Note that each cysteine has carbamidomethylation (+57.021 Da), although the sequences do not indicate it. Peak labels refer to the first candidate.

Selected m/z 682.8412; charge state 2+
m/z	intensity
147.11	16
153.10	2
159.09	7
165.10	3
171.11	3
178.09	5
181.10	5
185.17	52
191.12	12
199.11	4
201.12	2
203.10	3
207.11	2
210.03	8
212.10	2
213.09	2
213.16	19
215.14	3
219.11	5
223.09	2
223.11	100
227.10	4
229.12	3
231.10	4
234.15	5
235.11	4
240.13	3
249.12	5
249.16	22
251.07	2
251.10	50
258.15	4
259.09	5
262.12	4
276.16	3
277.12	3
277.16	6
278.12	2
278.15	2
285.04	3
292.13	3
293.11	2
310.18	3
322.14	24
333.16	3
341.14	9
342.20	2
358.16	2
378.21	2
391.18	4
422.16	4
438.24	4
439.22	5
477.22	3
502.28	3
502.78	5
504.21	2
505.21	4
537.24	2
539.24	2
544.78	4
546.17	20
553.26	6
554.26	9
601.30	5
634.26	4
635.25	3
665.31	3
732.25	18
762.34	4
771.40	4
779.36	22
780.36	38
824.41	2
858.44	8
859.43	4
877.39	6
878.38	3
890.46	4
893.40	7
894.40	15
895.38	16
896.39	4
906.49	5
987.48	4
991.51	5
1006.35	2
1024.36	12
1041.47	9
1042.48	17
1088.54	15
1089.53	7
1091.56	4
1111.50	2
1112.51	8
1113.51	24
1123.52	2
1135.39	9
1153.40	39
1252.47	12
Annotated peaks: 147.11 [y1+ +K], 310.18 [y2+ +Y], 438.24 [y3+ +Q], 601.30 [y4+ +Y], 771.40 [y6+ +GI], 858.44 [y7+ +S], 987.48 [y8+ +E], 1088.54 [y9+ +T], 277.16 [b2+ +YL], 378.21 [b3+ +T], 249.16 [a2+]
Proposed sequence: YLTESGIYQYK
Match confidence: 90%
Alternative assignments: none
Modified residues: none | Calculated mass: 1363.6660 Da | Mass error: +1.4 ppm | Explained intensity: 10% | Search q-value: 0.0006
Probably co-isolated: SYAFNPENYEK [z=2] - 251.10 [b2+], 276.16 [y2+], 322.14 [b3+], 439.22 [y3+], 553.26 [y4+], 779.36 [y6+], 893.40 [y7+], 1111.50 [y9+]

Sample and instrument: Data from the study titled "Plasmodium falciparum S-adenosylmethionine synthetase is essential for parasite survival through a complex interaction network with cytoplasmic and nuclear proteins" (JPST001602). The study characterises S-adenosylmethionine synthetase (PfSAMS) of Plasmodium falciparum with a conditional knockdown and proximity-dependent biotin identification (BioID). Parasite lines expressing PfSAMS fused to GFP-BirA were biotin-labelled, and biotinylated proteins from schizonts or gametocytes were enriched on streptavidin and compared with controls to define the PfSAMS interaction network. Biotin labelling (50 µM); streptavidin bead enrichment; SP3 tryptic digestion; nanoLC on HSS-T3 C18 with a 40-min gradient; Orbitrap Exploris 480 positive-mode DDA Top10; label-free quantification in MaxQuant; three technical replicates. Recorded for this sample: organism: Plasmodium falciparum; strain: NF54; extract: streptavidin pull-down of biotinylated proteins; method: nanoLC-MS/MS Orbitrap Exploris 480 DDA positive mode. Digestion of the proteins employed trypsin. Which fragmentation method? HCD.